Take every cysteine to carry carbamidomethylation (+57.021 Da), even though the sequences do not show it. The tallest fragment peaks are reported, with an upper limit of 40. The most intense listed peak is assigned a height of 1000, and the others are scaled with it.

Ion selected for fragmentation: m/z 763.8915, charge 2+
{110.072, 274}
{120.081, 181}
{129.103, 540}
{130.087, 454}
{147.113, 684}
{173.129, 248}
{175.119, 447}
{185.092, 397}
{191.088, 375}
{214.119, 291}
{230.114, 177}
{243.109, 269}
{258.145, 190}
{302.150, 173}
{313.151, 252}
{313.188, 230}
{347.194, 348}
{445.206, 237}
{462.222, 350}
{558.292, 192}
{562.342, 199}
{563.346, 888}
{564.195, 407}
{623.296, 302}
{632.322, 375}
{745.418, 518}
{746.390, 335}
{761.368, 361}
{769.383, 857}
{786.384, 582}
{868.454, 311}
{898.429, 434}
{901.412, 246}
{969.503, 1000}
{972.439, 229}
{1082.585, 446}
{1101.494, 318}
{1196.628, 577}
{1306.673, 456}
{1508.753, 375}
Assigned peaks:
147.11 y1 +K
347.19 y3 +AE
462.22 y4 +D
632.32 y6 +AV
769.38 y7 +H
868.45 y8 +V
969.50 y9 +T
1082.59 y10 +L
1196.63 y11 +N
445.21 b4
558.29 b5 +L
129.10 y1-H2O
130.09 y1-NH3
258.15 y2-H2O
1306.67 y12-H2O
185.09 b2-H2O
313.15 b3-H2O
230.11 internal TQ
243.11 internal QN
110.07 imm(H)
Leading candidate: TTQNLTVHAVDAEK (very strong)
Calculated monoisotopic mass: 1525.7736 Da | Intensity explained: 54% | Backbone bonds with an ion: 9 of 13 | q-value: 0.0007 | Protein match: Large ribosomal subunit protein uL3 (rplC, A0ABY3Z5R3) | Taxon: Streptomyces rimosus | Measured neutral mass: 1525.768 Da | Termini: one end was not made by the enzyme | Stretches of unproven order: T1-Q3, A9-V10, A12-E13

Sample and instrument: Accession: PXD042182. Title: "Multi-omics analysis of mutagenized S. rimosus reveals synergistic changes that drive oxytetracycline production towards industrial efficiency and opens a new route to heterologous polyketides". Species of origin: Streptomyces rimosus subsp. rimosus. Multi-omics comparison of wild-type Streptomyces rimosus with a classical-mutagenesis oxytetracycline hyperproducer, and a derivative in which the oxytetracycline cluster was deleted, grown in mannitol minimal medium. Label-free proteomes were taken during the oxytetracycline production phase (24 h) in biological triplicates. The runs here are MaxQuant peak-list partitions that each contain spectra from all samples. Sample details: material: cells. Digestion was done with trypsin. Spectra from Q Exactive HF. Fragment m/z values are singly charged equivalents where a charge could be assigned, and as recorded otherwise.